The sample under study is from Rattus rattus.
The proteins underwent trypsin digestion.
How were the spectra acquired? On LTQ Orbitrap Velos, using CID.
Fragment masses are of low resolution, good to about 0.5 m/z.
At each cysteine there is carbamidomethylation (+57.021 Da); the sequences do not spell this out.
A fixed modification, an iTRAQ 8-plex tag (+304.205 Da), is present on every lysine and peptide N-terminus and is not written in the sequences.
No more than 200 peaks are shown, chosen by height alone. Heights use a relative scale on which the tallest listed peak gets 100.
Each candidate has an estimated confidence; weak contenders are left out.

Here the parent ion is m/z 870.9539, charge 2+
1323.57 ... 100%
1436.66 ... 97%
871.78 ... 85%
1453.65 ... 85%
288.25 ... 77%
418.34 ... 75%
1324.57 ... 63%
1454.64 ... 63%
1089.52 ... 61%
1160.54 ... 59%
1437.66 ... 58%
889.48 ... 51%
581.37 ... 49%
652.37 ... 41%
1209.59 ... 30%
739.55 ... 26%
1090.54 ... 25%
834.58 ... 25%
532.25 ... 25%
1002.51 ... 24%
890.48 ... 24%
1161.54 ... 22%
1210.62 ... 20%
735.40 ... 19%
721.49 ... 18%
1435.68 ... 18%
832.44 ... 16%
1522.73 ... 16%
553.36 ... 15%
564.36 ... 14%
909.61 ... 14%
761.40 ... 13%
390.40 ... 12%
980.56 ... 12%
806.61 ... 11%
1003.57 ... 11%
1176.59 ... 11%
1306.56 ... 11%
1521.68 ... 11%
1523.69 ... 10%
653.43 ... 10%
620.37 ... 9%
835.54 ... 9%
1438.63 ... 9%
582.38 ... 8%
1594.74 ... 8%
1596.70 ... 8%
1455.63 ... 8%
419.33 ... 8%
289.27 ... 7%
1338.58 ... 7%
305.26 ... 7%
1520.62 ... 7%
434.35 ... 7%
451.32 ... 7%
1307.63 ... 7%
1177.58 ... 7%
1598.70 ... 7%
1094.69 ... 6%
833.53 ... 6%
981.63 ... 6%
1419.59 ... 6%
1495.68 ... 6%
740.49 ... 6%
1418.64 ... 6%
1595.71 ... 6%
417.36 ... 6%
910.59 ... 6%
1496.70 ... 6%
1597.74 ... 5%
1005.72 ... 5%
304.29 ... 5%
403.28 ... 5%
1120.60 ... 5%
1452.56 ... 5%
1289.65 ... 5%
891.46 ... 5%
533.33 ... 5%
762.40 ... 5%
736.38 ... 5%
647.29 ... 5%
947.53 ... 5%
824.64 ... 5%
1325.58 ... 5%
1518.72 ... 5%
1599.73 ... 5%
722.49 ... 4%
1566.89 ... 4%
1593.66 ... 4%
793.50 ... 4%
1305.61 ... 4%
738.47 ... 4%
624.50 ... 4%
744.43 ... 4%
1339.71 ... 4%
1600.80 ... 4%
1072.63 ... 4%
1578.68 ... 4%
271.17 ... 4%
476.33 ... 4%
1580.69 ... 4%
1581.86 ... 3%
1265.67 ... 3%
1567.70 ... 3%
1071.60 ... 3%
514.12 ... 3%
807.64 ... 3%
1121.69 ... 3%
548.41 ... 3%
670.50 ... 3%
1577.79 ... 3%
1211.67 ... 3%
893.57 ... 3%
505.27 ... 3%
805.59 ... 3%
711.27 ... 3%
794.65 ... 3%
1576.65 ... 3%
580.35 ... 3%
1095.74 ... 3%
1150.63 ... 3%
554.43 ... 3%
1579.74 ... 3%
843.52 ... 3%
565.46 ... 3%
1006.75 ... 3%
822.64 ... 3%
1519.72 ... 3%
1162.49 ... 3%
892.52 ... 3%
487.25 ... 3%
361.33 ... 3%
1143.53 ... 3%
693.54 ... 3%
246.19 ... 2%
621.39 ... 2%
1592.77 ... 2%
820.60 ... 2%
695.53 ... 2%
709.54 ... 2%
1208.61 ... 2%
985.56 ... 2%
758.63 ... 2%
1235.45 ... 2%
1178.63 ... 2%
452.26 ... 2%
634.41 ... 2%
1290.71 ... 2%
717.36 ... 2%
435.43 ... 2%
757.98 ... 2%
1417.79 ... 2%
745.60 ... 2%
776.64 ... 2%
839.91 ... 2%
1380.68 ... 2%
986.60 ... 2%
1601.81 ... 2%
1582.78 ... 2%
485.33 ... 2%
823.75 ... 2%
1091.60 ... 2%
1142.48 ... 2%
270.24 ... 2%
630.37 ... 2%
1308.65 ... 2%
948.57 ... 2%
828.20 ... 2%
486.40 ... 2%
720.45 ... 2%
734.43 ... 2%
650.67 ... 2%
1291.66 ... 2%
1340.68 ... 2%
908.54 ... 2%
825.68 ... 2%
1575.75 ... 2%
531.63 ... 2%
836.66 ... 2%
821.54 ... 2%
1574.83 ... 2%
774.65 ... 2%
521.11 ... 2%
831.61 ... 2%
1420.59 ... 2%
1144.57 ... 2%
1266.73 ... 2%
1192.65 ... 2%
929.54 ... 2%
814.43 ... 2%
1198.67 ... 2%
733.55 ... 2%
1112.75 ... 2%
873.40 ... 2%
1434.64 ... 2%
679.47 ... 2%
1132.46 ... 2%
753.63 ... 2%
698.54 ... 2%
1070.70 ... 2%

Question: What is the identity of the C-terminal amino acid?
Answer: R, that is, arginine.

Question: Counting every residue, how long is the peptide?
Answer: 13 residues.

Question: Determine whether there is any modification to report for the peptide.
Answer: No modification to report.

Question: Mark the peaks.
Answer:
* 288.25 = y2 +IR
* 403.28 = y3 +D
* 532.25 = y4 +E
* 647.29 = y5 +D
* 761.40 = y6 +N
* 832.44 = y7 +A
* 889.48 = y8 +G
* 1002.51 = y9 +L
* 1089.52 = y10 +S
* 1160.54 = y11 +A
* 1323.57 = y12 +Y
* 418.34 = b1 +L
* 581.37 = b2 +Y
* 652.37 = b3 +A
* 739.55 = b4 +S
* 909.61 = b6 +LG
* 980.56 = b7 +A
* 1094.69 = b8 +N
* 1209.59 = b9 +D
* 1453.65 = b11 +ED
* 1566.89 = b12 +I
* 271.17 = y2-NH3
* 1071.60 = y10-H2O
* 1143.53 = y11-NH3
* 1305.61 = y12-H2O
* 1306.56 = y12-NH3
* 564.36 = b2-NH3
* 634.41 = b3-H2O
* 721.49 = b4-H2O
* 834.58 = b5-H2O
* 1435.68 = b11-H2O
* 1436.66 = b11-NH3
* 390.40 = a1
* 553.36 = a2
* 624.50 = a3
* 419.33 = b1 isotope
* 533.33 = y4 isotope
* 565.46 = b2-NH3 isotope
* 582.38 = b2 isotope
* 653.43 = b3 isotope
* 722.49 = b4-H2O isotope
* 740.49 = b4 isotope
* 762.40 = y6 isotope
* 833.53 = y7 isotope
* 835.54 = b5-H2O isotope
* 890.48 = y8 isotope
* 910.59 = b6 isotope
* 981.63 = b7 isotope
* 1003.57 = y9 isotope
* 1090.54 = y10 isotope
* 1095.74 = b8 isotope
* 1144.57 = y11-NH3 isotope
* 1161.54 = y11 isotope
* 1210.62 = b9 isotope
* 1307.63 = y12-NH3 isotope
* 1324.57 = y12 isotope
* 1437.66 = b11-NH3 isotope
* 1454.64 = b11 isotope
* 1567.70 = b12 isotope

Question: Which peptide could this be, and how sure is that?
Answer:
1. LYASLGANDEDIR: firm